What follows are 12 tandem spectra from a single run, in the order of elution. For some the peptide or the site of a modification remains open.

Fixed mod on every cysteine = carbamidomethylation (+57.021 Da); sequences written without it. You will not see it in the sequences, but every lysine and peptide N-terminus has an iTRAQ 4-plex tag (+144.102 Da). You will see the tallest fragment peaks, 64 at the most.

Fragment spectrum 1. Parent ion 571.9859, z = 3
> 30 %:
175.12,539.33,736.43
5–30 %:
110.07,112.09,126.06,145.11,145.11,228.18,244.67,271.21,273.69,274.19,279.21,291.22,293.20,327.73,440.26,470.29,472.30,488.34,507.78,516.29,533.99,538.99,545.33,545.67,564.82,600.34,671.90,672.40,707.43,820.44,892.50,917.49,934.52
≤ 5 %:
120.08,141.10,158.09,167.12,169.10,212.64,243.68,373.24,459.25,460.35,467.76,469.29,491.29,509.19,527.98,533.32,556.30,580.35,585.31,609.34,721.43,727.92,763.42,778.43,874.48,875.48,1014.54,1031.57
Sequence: KAPPPGPSRPS(ph)VR
Reliability: moderate, 75%
Neutral mass: 1712.936 Da
Fragment ions: R-NH3 immonium at 112.09, internal AP-CO at 141.10, whole tag at 145.11, y1-NH3 at 158.09, internal AP at 169.10, y1 at 175.12, b2++ at 244.67, y2 at 274.19, b3++ at 293.20, y4-H3PO4 at 440.26, a2 at 460.35, y9-H3PO4++ at 467.76, b2 at 488.34, y10-H3PO4++ at 516.29, p-H3PO4+++ at 539.33, y11-H3PO4++ at 564.82, y12-H3PO4++ at 600.34, b11-H3PO4++ at 671.90, b11-H3PO4++ iso1 at 672.40, b12-H3PO4++ at 721.43, y9-H3PO4 at 934.52, y10-H3PO4 at 1031.57

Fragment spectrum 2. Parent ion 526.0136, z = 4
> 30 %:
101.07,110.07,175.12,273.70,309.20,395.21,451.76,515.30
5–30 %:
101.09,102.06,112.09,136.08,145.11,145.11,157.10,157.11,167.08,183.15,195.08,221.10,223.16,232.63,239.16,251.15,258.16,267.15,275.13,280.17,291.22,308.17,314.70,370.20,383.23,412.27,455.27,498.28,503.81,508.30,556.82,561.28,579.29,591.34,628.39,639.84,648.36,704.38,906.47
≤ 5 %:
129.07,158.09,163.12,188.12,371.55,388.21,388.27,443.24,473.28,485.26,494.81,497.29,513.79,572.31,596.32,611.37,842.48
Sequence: YSPSQNS(ph)PIHHIPSRR as its M+1 isotope
Reliability: strong, 90%
Neutral mass: 2100.025 Da (M+1 peak)
Order not shown by the fragments: P3-S4, Q5-S7, P13-R15
Fragment ions: Q immonium at 101.07, H immonium at 110.07, R-NH3 immonium at 112.09, Y immonium at 136.08, whole tag at 145.11, y1-H2O at 157.11, y1-NH3 at 158.09, y1 at 175.12, internal IH-CO at 223.16, internal IH at 251.15, y4++ at 258.16, internal HH at 275.13, b1 at 308.17, y5++ at 314.70, y9+++ at 371.55, y6++ at 383.23, internal IHH at 388.21, b2 at 395.21, y7-NH3++ at 443.24, y7++ at 451.76, internal PIHH at 485.26, y4-H2O at 497.29, y4-NH3 at 498.28, y8++ at 508.30, y4 at 515.30, y9++ at 556.82, b4-H2O at 561.28, b4 at 579.29, y10-H3PO4++ at 591.34, y5-NH3 at 611.37, y5 at 628.39, y11-H3PO4++ at 648.36

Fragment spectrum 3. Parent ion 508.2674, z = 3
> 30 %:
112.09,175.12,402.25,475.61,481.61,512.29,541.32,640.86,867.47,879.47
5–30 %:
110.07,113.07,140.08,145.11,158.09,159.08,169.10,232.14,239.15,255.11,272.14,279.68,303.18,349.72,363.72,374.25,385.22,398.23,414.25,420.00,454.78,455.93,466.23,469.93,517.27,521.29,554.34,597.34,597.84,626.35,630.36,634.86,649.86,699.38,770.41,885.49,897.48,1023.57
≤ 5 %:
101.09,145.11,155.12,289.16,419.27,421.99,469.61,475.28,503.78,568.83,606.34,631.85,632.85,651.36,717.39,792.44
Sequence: S(ph)PRRM(ox)RPLGGR
Reliability: moderate, 65%
Neutral mass: 1521.780 Da
Fragment ions: R-NH3 immonium at 112.09, whole tag at 145.11, y1-NH3 at 158.09, y1 at 175.12, y2 at 232.14, y3-NH3 at 272.14, y3 at 289.16, y4-NH3 at 385.22, y4 at 402.25, p-H3PO4+++ at 475.61, b7-H3PO4++ at 512.29, b8-H3PO4++ at 568.83, b9-H3PO4++ at 597.34, y10-NH3++ at 597.84, y10++ at 606.34, b5-H3PO4 at 770.41, b7-H3PO4 at 1023.57

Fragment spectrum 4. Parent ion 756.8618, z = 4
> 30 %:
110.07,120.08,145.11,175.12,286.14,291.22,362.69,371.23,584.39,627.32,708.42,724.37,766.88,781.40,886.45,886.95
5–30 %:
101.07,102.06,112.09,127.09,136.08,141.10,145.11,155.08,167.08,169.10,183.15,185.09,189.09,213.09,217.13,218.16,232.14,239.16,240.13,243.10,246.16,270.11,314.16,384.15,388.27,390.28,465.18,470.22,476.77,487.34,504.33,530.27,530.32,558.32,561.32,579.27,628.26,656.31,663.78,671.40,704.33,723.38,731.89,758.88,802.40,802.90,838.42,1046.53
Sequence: no confident match
Neutral mass: 3023.418 Da

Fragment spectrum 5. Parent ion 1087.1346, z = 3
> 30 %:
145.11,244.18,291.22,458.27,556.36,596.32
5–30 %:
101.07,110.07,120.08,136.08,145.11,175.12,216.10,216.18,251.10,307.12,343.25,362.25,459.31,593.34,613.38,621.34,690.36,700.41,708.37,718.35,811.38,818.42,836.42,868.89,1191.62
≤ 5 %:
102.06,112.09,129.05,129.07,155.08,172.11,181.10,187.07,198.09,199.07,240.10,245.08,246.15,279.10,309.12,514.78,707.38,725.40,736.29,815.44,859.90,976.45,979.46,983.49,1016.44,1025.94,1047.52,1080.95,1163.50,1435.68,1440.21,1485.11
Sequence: none found
Neutral mass: 3258.382 Da

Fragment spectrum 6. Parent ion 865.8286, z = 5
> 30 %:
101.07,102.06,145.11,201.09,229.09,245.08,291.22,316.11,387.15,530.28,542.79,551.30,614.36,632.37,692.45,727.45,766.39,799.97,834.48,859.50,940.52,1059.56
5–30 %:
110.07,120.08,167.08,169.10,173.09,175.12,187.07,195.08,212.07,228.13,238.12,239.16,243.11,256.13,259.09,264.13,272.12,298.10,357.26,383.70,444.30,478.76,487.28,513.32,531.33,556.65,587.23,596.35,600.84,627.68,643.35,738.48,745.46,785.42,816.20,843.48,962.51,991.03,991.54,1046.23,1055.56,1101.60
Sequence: unidentified
Neutral mass: 4324.107 Da

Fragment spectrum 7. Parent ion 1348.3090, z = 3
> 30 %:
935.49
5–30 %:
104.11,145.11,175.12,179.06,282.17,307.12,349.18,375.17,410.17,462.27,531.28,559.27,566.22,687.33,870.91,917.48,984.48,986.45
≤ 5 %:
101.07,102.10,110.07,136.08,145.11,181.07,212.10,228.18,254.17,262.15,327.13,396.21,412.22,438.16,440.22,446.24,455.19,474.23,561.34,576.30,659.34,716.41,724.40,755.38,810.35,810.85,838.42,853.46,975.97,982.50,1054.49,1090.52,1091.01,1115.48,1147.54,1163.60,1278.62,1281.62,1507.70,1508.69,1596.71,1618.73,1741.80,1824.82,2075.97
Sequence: no peptide assigned
Neutral mass: 4041.905 Da
A peptide near this m/z would explain some peaks: HGGYQPSDEHKTDLNPDNLQGGDDLDPNYVLSSR, charge 3, m/z 1347.97; its peaks: y1 at 175.12, y2 at 262.15, y3 at 349.18, b3 at 396.21, y4 at 462.27, b4 at 559.27, y5 at 561.34, b5 at 687.33, y6 at 724.40, y8 at 935.49, b8 at 986.45, b9 at 1115.48, y10 at 1163.60, y14 at 1507.70

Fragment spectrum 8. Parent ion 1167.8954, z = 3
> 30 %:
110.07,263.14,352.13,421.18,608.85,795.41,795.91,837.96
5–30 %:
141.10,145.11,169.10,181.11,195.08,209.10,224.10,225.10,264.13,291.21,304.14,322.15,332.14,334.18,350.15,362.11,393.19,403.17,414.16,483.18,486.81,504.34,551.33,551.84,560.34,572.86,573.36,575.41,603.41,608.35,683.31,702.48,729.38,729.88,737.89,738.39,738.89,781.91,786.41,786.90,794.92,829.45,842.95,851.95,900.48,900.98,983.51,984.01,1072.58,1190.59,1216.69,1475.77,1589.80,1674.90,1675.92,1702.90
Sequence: none found
Neutral mass: 3500.664 Da

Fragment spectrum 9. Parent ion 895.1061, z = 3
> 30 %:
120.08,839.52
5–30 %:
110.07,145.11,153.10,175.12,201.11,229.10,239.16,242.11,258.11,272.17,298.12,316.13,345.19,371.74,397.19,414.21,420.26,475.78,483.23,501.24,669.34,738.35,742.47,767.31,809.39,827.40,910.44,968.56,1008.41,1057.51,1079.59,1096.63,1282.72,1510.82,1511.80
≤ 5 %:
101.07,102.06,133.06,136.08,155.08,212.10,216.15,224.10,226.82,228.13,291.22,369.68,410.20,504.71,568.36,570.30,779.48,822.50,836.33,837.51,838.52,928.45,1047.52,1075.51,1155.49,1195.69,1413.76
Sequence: unidentified
Neutral mass: 2682.296 Da

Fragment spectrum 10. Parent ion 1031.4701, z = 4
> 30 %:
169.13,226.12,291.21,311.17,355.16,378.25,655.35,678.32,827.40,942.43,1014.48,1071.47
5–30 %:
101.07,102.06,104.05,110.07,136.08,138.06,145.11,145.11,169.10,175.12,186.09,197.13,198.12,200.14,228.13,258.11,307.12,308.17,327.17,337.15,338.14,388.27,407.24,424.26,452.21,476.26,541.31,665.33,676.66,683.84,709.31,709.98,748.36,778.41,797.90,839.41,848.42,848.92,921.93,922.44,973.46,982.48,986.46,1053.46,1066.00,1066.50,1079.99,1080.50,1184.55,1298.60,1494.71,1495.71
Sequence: unidentified
Neutral mass: 4121.851 Da

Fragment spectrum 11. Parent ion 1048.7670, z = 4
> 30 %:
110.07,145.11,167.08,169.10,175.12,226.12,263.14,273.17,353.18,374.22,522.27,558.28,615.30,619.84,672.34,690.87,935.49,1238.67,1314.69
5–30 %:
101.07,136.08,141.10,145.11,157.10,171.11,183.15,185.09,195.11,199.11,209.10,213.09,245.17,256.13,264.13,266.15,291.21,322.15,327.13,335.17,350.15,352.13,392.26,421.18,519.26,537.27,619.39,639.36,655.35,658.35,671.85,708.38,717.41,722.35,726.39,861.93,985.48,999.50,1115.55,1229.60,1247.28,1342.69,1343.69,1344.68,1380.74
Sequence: unidentified
Neutral mass: 4191.039 Da

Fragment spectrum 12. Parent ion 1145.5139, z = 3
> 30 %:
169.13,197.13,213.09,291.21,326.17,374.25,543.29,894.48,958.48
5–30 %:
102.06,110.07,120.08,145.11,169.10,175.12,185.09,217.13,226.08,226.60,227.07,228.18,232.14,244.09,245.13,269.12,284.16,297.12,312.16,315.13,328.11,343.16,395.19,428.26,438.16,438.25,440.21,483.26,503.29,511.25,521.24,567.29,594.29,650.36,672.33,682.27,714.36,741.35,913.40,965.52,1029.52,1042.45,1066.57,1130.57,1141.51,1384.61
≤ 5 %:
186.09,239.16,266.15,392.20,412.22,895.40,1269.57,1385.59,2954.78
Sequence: unassigned
Neutral mass: 3433.520 Da

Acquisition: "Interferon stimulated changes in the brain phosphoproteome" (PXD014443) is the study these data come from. Species: Mus musculus. The sample: material: primary astrocytes; extract: singly phosphorylated peptides; fraction: 2. Protein cleavage by trypsin. Acquired on Q Exactive.